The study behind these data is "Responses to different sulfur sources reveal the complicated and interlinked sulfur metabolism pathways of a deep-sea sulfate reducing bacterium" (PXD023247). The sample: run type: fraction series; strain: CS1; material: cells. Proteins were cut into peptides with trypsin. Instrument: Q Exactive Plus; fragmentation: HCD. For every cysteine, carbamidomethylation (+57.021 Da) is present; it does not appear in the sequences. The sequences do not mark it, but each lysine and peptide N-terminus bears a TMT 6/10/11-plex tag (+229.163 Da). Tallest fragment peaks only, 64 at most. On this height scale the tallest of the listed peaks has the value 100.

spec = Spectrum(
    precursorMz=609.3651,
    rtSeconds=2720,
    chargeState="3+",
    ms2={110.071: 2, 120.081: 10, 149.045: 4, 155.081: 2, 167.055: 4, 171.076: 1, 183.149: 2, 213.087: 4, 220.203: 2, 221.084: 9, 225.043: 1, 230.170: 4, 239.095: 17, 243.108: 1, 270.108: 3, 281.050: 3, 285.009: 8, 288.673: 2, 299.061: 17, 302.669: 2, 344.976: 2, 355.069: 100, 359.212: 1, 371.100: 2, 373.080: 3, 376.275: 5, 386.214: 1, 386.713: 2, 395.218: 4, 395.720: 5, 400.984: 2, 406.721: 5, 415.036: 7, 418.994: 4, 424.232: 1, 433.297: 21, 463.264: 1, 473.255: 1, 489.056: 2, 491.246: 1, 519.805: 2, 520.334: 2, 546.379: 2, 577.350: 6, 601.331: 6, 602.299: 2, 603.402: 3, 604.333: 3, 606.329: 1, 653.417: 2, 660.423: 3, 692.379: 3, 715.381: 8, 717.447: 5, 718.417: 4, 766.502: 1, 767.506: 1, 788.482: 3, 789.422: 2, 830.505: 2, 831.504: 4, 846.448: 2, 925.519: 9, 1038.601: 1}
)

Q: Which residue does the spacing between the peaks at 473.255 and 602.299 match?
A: The step is 129.044; glutamate (E) has residue mass 129.043 and matches it.

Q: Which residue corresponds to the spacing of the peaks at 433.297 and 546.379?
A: The difference is 113.082, which corresponds to leucine or isoleucine (L/I), residue mass 113.084.

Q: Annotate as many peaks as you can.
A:
376.28  y1+
433.30  y2+
546.38  y3+
603.40  y4+
660.42  y5+
717.45  y6+
788.48  y7+
359.21  b1+
473.26  b2+
602.30  b3+
715.38  b4+
925.52  b6+
1038.60  b7+
230.17  tag ion

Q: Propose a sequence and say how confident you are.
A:
1) Q(+0.98)NELPIIAGGGIGK (very likely, 90%)
2) QN(+0.98)ELPIIAGGGIGK (long shot, 5%)
Too few site-determining ions to place the modification firmly.

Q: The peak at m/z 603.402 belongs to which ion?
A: Ion: y4+. m/z: 603.402. Corresponds to the last 4 residues (GIGK), charge 1+.